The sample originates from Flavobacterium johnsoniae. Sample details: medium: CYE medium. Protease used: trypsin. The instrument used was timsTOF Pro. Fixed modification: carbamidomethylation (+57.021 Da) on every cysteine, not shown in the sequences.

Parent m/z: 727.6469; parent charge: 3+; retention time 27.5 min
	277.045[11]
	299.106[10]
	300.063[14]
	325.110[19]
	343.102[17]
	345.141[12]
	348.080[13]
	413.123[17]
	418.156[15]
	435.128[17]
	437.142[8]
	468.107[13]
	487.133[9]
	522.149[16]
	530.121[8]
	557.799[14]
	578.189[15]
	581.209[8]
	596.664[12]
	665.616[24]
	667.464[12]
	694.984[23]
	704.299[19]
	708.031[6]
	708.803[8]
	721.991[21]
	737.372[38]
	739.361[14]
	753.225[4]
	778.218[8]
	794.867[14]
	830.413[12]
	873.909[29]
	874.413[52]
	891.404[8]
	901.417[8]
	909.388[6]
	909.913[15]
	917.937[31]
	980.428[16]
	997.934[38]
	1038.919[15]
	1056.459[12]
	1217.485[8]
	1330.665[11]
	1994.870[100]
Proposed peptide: no reliable match